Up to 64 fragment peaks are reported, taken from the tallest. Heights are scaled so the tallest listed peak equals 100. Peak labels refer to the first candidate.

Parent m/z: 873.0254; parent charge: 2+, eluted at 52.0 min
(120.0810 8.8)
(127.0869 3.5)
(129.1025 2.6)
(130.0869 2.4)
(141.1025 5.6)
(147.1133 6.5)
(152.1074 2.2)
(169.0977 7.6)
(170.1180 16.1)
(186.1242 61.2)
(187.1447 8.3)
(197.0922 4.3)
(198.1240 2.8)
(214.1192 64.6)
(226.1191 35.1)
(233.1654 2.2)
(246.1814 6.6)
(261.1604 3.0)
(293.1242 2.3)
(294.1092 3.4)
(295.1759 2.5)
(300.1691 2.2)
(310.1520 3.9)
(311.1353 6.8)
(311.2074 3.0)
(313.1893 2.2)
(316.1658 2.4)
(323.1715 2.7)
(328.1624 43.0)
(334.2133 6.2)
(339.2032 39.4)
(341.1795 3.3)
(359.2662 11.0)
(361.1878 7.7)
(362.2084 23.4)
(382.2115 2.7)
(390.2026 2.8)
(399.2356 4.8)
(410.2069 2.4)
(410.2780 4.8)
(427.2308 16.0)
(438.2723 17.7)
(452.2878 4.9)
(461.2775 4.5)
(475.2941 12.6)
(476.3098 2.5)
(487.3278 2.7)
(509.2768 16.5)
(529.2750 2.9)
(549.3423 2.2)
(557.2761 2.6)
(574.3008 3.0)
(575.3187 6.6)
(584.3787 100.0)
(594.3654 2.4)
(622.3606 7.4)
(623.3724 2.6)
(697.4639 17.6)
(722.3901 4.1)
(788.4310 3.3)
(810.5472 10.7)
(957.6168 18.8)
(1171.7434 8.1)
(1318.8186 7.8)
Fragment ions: 147.1133 -> y1 +K, 246.1814 -> y2 +V, 359.2662 -> y3 +I, 487.3278 -> y4 +Q, 584.3787 -> y5 +P, 697.4639 -> y6 +I, 810.5472 -> y7 +I, 957.6168 -> y8 +F, 1171.7434 -> y9 +K(+86.04), 1318.8186 -> y10 +F, 214.1192 -> b2 +NV, 328.1624 -> b3 +N, 427.2308 -> b4 +V, 574.3008 -> b5 +F, 788.4310 -> b6 +K(+86.04), 129.1025 -> y1-H2O, 130.0869 -> y1-NH3, 197.0922 -> b2-NH3, 310.1520 -> b3-H2O, 311.1353 -> b3-NH3, 410.2069 -> b4-NH3, 557.2761 -> b5-NH3, 186.1242 -> a2, 300.1691 -> a3, 399.2356 -> a4, 198.1240 -> int(PQ-CO), 226.1191 -> int(PQ), 233.1654 -> int(FI-CO), 261.1604 -> int(FI), 313.1893 -> int(VNV), 334.2133 -> int(FK(+86.04)-CO), 339.2032 -> int(IPQ), 361.1878 -> int(NVF), 362.2084 -> int(FK(+86.04)), 438.2723 -> int(PQIV), 452.2878 -> int(IIPQ), 461.2775 -> int(VFK(+86.04)), 475.2941 -> int(K(+86.04)FI), 509.2768 -> int(FK(+86.04)F), 575.3187 -> int(NVFK(+86.04)), 622.3606 -> int(FK(+86.04)FI), 120.0810 -> Imm-F
Sequence: NVNVFK(+86.04)FIIPQIVK - fairly high
Chemical formula: C85H137N19O20 | Share of listed intensity explained: 87% | Bonds covered: 12 of 13 | Source protein: L-lactate dehydrogenase B chain (Ldhb, P16125) | Neutral mass: 1744.036 Da

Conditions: In terms of species, the sample is from Mus musculus. Protease used: trypsin. Fragment spectra were generated by HCD and measured on Q Exactive Plus.